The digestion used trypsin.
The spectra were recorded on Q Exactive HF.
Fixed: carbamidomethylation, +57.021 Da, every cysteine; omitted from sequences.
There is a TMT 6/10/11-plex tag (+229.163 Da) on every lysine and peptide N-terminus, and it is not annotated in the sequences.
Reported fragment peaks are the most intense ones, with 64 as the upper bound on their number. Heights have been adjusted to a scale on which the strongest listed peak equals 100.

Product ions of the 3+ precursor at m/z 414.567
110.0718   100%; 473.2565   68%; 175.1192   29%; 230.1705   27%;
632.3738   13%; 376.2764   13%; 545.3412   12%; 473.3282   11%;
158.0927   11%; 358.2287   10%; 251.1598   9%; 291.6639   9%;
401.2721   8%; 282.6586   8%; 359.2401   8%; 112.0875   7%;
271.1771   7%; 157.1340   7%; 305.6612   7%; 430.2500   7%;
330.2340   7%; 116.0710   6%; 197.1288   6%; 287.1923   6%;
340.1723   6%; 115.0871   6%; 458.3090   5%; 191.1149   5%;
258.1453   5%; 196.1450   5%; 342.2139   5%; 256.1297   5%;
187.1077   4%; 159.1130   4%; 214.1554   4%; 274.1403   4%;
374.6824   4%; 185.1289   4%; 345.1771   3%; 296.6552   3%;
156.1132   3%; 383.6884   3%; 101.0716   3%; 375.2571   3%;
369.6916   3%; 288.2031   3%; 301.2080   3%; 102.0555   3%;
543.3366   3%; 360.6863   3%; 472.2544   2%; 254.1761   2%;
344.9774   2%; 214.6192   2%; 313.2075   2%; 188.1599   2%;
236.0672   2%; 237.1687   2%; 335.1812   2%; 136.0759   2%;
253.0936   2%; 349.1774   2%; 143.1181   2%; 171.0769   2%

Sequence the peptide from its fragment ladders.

Since the precursor at m/z 414.567 has charge 3+, its neutral mass is 1240.679 Da.

y ions read from the C-terminal end; the starting point is water plus a proton (19.018):
y1 175.1192: +156.1014 = R
y2 288.2031: +113.0839 = L/I
y3 359.2401: +71.0370 = A
y4 458.3090: +99.0689 = V
y5 545.3412: +87.0322 = S
y6 632.3738: +87.0326 = S
Remaining mass between the last y ion and MH+: 609.31 = unidentified residues

b series, N-terminal residue first, counted from a proton (1.007):
b1 287.1923: +286.1850 = G with the terminal +229.16
b2 358.2287: +71.0364 = A
b3 473.2565: +115.0278 = D

Across the two ladders, b 473.2565 to the complement of y 632.3738: 137.06 = H

The peptide in the match is GADHSSVAIR, at 1240.673 Da by calculation. The ladders do not distinguish L from I.

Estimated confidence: 0.99
Fragment assignments:
- y1, 175.1192
- y2, 288.2031
- y3, 359.2401
- y4, 458.3090
- y5, 545.3412
- y6, 632.3738
- b1, 287.1923
- b2, 358.2287
- b3, 473.2565
- b4²⁺, 305.6612
- b5²⁺, 349.1774
- y1-NH3, 158.0927
- y2-NH3, 271.1771
- y3-NH3, 342.2139
- b4-H2O²⁺, 296.6552
- b5-H2O²⁺, 340.1723
- b6-H2O²⁺, 383.6884
- a2, 330.2340
- internal AI-CO, 157.1340
- internal SV-CO, 159.1130
- internal AI, 185.1289
- internal SV, 187.1077
- internal DH, 253.0936
- internal SSV-H2O, 256.1297
- internal SVA, 258.1453
- internal SSV, 274.1403
- internal SSVA, 345.1771
- Imm-H, 110.0718
- Imm-R-NH3, 112.0875
- cleaved tag, 230.1705